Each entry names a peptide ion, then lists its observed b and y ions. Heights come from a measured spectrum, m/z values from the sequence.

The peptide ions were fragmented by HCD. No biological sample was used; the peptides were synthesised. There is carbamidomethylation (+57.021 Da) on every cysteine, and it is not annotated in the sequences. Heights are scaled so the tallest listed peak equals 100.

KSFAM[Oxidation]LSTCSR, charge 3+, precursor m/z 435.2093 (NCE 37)
175.119;65 (y1)
216.134;12 (b2)
217.624;2 (b4^2)
262.118;2 (y4^2)
262.151;23 (y2)
291.141;9 (b5^2)
363.203;10 (b3)
422.182;46 (y3)
434.240;100 (b4)
523.229;92 (y4)
565.254;1 (b10^2)
581.275;20 (b5)
610.261;82 (y5)
694.359;5 (b6)
723.345;25 (y6)

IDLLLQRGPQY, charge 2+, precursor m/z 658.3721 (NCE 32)
182.081;4 (y1)
229.118;41 (b2)
342.202;62 (b3)
407.193;5 (y3)
431.233;2 (y7^2)
455.286;15 (b4)
464.214;3 (y4)
568.370;2 (b5)
620.315;20 (y5)
748.374;54 (y6)
852.530;9 (b7)
861.458;100 (y7)
909.552;8 (b8)
974.542;46 (y8)
1087.626;19 (y9)
1134.663;2 (b10)
1202.653;20 (y10)

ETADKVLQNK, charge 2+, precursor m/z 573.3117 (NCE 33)
147.113;42 (y1)
231.098;34 (b2)
261.156;100 (y2)
302.135;4 (b3)
365.235;21 (y6^2)
389.214;40 (y3)
417.162;9 (b4)
422.748;19 (y7^2)
458.267;55 (y8^2)
502.298;99 (y4)
508.790;70 (y9^2)
545.257;11 (b5)
601.367;78 (y5)
644.325;31 (b6)
729.462;46 (y6)
757.409;19 (b7)
844.489;50 (y7)
885.468;10 (b8)
915.526;63 (y8)
999.511;8 (b9)
1016.573;7 (y9)

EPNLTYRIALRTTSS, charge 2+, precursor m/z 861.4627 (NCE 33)
193.082;3 (y2)
227.103;2 (b2)
341.146;3 (b3)
551.278;2 (y5)
584.328;3 (y10^2)
634.852;2 (y11^2)
664.362;7 (y6)
691.394;3 (y12^2)
714.902;1 (b12^2)
735.400;8 (y7)
748.415;4 (y13^2)
765.425;1 (b13^2)
796.941;100 (y14^2)
808.941;9 (b14^2)
848.484;7 (y8)
874.442;1 (b7)
1058.563;1 (b9)

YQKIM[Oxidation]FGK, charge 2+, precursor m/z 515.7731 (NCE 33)
147.113;63 (y1)
204.134;33 (y2)
292.129;52 (b2)
351.203;37 (y3)
370.212;8 (y6^2)
434.241;41 (y7^2)
498.238;54 (y4)
533.308;11 (b4)
611.322;53 (y5)
680.344;6 (b5)
739.417;100 (y6)
867.476;9 (y7)

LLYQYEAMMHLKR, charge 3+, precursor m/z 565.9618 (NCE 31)
175.119;28 (y1)
227.175;47 (b2)
303.214;8 (y2)
408.223;8 (y6^2)
416.298;8 (y3)
443.741;14 (y7^2)
518.297;3 (b4)
553.357;20 (y4)
589.794;65 (y9^2)
653.823;25 (y10^2)
684.397;17 (y5)
735.355;100 (y11^2)
791.897;22 (y12^2)
815.438;17 (y6)
886.475;26 (y7)
1015.518;15 (y8)
1178.581;24 (y9)

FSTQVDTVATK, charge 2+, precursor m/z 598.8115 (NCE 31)
147.113;32 (y1)
235.108;29 (b2)
248.160;18 (y2)
319.198;28 (y3)
418.266;8 (y4)
431.237;7 (y8^2)
481.761;14 (y9^2)
519.314;19 (y5)
525.277;4 (y10^2)
634.341;74 (y6)
733.409;100 (y7)
861.468;44 (y8)
962.515;41 (y9)
1049.547;29 (y10)

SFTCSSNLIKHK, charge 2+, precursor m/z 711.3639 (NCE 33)
147.113;26 (y1)
235.108;100 (b2)
284.172;89 (y2)
336.155;36 (b3)
412.267;59 (y3)
463.775;3 (y8^2)
496.186;3 (b4)
525.351;27 (y4)
543.790;36 (y9^2)
583.218;3 (b5)
594.314;98 (y10^2)
638.311;4 (b11^2)
638.435;13 (y5)
667.848;15 (y11^2)
752.478;16 (y6)
784.293;2 (b7)
839.510;37 (y7)
897.377;17 (b8)
926.542;75 (y8)
1010.461;5 (b9)
1086.572;62 (y9)
1187.620;63 (y10)

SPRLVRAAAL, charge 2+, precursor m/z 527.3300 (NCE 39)
132.102;57 (y1)
185.092;13 (b2)
203.139;48 (y2)
341.193;18 (b3)
355.227;45 (b6^2)
390.746;12 (b7^2)
426.264;14 (b8^2)
454.277;8 (b4)
461.783;17 (b9^2)
483.814;40 (y9^2)
501.314;20 (y5)
553.346;14 (b5)
600.383;60 (y6)
713.467;100 (y7)

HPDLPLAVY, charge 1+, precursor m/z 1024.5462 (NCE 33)
182.081;3 (y1)
235.119;85 (b2)
350.146;25 (b3)
463.230;100 (b4)
560.283;8 (b5)
562.324;36 (y5)
673.367;10 (b6)
675.408;21 (y6)
744.404;25 (b7)
843.472;32 (b8)
887.487;10 (y8)

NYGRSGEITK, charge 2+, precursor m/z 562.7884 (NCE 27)
147.113;67 (y1)
248.160;83 (y2)
278.114;15 (b2)
335.135;2 (b3)
361.245;33 (y3)
382.670;7 (b7^2)
424.235;7 (y8^2)
439.212;7 (b8^2)
489.736;17 (b9^2)
491.236;9 (b4)
505.767;24 (y9^2)
547.309;3 (y5)
634.341;8 (y6)
764.332;81 (b7)
790.442;3 (y7)
847.463;33 (y8)
877.416;100 (b8)
978.464;74 (b9)
1010.527;4 (y9)

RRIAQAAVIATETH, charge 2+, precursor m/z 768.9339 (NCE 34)
156.077;100 (y1)
257.124;41 (y2)
313.210;3 (b2)
384.235;8 (b7^2)
386.167;7 (y3)
433.770;16 (b8^2)
487.215;11 (y4)
490.312;18 (b9^2)
525.830;19 (b10^2)
558.252;12 (y5)
576.354;12 (b11^2)
640.875;49 (b12^2)
671.336;6 (y6)
690.883;2 (y13^2)
691.399;22 (b13^2)
696.426;2 (b6)
767.464;4 (b7)
770.404;2 (y7)
866.532;8 (b8)
979.616;6 (b9)
1050.653;5 (b10)
1151.701;2 (b11)
1280.743;6 (b12)
1380.759;1 (y13)

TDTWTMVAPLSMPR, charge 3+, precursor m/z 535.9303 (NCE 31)
175.119;11 (y1)
217.082;10 (b2)
272.172;5 (y2)
318.130;4 (b3)
350.694;37 (y6^2)
386.213;2 (y7^2)
403.212;4 (y3)
490.244;21 (y4)
504.209;2 (b4)
603.328;26 (y5)
605.257;6 (b5)
700.381;100 (y6)
736.297;10 (b6)
771.418;20 (y7)
835.365;4 (b7)
870.487;7 (y8)
1001.527;3 (y9)
1102.575;2 (y10)